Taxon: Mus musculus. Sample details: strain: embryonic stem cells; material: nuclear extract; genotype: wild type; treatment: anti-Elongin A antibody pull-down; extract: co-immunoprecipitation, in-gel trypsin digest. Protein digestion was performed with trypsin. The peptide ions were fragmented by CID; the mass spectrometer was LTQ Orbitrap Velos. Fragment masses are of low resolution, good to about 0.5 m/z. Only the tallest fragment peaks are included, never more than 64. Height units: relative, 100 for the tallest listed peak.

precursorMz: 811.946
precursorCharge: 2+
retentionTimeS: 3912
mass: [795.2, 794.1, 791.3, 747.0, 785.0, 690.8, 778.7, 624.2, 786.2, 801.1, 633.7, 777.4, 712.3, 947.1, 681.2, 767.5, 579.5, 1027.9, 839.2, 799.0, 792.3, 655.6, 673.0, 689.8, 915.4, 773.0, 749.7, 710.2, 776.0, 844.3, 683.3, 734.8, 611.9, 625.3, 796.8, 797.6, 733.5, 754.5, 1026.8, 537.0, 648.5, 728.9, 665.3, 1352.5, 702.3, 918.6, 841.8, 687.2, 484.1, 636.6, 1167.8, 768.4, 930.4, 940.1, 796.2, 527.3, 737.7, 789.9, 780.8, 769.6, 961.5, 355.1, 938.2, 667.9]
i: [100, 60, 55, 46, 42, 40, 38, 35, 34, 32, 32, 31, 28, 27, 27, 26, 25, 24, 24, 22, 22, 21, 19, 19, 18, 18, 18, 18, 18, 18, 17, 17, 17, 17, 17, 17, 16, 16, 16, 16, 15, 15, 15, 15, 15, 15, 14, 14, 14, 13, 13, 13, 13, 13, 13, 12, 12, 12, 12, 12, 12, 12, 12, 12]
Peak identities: 683.3 = y6, 355.1 = b4, 484.1 = b5, 633.7 = b12(2+)
Potential peptides: {"SPGLELPVM[+15.9949]SHTILL": "25%"}